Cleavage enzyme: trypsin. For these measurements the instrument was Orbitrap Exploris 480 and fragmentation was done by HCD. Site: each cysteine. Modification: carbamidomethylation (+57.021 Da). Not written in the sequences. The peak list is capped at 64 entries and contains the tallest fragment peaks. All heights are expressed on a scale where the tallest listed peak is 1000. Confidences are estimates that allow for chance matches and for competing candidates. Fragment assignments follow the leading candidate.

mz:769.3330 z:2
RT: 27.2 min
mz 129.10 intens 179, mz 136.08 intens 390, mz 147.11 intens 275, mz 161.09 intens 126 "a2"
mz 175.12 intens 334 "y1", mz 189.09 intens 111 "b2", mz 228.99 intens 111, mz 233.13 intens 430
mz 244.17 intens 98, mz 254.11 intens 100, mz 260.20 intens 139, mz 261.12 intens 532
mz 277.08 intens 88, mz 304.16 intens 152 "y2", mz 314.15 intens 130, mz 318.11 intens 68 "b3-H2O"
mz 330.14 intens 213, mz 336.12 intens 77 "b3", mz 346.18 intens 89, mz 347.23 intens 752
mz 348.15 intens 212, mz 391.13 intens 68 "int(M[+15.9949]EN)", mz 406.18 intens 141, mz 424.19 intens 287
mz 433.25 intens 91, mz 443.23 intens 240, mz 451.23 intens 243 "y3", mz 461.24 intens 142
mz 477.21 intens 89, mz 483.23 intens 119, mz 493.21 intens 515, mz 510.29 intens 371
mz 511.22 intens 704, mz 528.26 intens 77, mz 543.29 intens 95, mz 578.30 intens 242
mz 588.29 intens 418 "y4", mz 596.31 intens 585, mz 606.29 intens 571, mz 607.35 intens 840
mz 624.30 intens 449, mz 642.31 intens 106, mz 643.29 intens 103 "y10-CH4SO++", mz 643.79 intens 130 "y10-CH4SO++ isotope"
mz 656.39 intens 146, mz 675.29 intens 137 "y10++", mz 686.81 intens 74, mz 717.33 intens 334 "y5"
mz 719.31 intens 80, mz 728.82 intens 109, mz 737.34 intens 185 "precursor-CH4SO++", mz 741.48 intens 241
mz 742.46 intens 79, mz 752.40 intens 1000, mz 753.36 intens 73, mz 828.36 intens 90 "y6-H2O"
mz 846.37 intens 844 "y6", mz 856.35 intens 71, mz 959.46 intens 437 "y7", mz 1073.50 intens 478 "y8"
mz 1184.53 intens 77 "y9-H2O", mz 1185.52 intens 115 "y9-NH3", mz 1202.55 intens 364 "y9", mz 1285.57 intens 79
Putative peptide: TSM[+15.9949]ENIEEHFER
Posterior probability: 99%
Mods: oxidation on M3
Molecular formula: C63H96N18O25S
Theoretical neutral mass: 1536.6515 Da
Explained intensity: 30%
Cleavages seen: 10 of 11
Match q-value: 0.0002
Order not fixed by the main ion series: T1-S2